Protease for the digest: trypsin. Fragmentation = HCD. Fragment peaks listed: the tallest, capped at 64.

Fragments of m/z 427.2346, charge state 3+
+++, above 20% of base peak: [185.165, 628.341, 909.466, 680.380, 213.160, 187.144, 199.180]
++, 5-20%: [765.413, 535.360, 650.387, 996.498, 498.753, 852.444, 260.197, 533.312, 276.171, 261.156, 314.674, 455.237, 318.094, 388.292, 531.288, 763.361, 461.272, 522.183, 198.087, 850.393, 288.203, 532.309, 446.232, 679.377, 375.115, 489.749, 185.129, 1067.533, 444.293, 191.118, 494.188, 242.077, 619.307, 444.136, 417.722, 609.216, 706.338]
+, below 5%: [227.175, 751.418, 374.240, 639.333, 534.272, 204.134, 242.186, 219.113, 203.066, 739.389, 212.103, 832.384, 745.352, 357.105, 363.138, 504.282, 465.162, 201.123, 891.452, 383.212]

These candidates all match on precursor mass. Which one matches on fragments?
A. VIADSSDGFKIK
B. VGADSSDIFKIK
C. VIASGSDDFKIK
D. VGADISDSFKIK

Which one? C, VIASGSDDFKIK. Matched b and y ions stand at 8 for A, 3 for B, 14 for C and 3 for D.

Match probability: 0.99
Fragment annotation: 185.165 (a2), 909.466 (y8), 213.160 (b2), 765.413 (y6), 535.360 (y4), 650.387 (y5), 996.498 (y9), 498.753 (y9++), 852.444 (y7), 260.197 (y2), 276.171 (int(FK)), 455.237 (y8++), 318.094 (int(SDD)), 388.292 (y3), 446.232 (y8-H2O++), 375.115 (int(GSDD)), 489.749 (y9-H2O++), 185.129 (int(IA)), 1067.533 (y10), 417.722 (y7-H2O++), 534.272 (y10++), 242.186 (y2-H2O), 203.066 (int(SD)), 504.282 (int(DFKI)), 465.162 (int(SDDF)), 891.452 (y8-H2O), 383.212 (y6++)